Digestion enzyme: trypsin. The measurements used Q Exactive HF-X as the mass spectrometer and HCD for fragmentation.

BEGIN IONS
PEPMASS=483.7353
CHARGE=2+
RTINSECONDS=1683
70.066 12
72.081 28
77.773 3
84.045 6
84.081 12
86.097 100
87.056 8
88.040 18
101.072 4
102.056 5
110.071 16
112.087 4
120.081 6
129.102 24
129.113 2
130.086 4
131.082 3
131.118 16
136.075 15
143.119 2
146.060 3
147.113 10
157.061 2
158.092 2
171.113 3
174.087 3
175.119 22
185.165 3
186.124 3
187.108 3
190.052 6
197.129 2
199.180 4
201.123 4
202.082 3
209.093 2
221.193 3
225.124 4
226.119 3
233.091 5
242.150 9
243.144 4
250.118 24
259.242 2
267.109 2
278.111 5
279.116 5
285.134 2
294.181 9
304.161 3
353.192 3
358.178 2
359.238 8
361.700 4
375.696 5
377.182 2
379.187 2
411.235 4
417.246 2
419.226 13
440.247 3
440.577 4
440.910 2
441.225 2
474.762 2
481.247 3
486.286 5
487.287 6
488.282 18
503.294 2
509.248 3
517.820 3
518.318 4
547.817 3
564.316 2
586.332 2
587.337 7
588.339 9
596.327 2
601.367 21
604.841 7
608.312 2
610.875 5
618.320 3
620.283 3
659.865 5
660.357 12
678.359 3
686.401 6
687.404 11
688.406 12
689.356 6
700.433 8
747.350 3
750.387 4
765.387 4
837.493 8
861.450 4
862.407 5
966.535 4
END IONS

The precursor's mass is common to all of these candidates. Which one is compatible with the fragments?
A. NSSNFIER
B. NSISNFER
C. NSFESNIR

NSSNFIER, choice A.

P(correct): 0.99
Matched peaks:
84.045 → Imm-E-H2O
86.097 → Imm-L/I
87.056 → a1
102.056 → Imm-E
112.087 → Imm-R-NH3
120.081 → Imm-F
129.113 → Imm-R
158.092 → y1-NH3
174.087 → a2
175.119 → y1
202.082 → b2
304.161 → y2
417.246 → y3
564.316 → y4
678.359 → y5
765.387 → y6
Further peaks fit a co-eluting peptide: LQNKEHVIEALR/3 at m/z 483.94, with b2 242.150, y3 359.238, y4 488.282, y5 601.367, y6 700.433, b6 750.387, y7 837.493, y8 966.535